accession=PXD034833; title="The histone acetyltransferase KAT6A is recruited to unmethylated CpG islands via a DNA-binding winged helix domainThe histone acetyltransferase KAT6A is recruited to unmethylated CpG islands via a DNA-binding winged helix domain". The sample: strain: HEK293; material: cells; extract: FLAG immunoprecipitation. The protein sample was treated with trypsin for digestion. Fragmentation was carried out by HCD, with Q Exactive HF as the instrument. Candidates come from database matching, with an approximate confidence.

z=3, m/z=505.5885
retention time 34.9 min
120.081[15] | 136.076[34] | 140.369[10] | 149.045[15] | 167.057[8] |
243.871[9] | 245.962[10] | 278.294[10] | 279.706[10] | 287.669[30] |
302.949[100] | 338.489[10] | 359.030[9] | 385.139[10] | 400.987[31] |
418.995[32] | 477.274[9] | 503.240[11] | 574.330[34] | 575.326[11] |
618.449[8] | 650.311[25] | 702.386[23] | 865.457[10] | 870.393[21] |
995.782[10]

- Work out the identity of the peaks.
  477.27 = y4, 574.33 = y5 +P, 287.67 = y5++, 702.39 = y7 +GA, 865.46 = y8 +Y, 503.24 = b4, 650.31 = b5 +F, 870.39 = b7 +YG, 120.08 = imm F, 136.08 = imm Y

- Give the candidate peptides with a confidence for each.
  RC[+57.0215]SVFYGAPSKSR
Probability correct: 0.99
Also possible: none found

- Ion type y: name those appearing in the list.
  y4, y5, y7 and y8.

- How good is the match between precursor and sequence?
  The theoretical value, m/z 505.5893, yields a relative error of -1.5 ppm.